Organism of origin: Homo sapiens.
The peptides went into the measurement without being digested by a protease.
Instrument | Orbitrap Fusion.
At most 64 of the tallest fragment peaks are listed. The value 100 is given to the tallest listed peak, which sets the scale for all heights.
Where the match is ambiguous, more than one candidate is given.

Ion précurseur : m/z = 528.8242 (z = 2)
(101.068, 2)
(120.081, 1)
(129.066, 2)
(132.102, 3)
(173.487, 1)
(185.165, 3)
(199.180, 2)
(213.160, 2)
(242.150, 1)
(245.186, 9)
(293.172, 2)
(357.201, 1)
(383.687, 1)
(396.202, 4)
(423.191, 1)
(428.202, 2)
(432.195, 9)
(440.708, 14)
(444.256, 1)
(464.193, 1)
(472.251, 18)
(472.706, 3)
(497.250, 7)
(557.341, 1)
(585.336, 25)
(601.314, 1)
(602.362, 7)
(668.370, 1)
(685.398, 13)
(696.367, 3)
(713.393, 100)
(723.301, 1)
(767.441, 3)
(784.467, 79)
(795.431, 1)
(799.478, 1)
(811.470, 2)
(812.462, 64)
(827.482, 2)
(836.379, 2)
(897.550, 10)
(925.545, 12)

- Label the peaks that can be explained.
  - b6, 713.39
- a7, 784.47
- b7, 812.46
- b5, 585.34
- b4, 472.25
- a6, 685.40
- b8, 925.55
- a8, 897.55
- y2, 245.19
- y1, 132.10
- b6-NH3, 696.37
- int(VL-CO), 185.17
- b5^2, 293.17
- int(VL), 213.16
- b6^2, 357.20
- a4, 444.26
- int(LQ), 242.15
- a5, 557.34
- b7-NH3, 795.43

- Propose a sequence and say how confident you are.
  - RVSELQVLL, secure

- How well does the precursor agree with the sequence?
  Using the theoretical m/z of 528.8242, one obtains an error of 0.0 ppm.

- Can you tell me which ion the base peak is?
  At m/z 713.393 the ion is b6, which denotes the first 6 residues (RVSELQ), charge 1+.

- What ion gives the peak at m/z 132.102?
  m/z: 132.102 | Ion: y1 | Description: the last residue (L), charge 1+

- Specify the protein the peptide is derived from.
  E3 SUMO-protein ligase PIAS1 (PIAS1, O75925), residues 15 to 23; the same sequence is also encoded elsewhere (other genes: 2).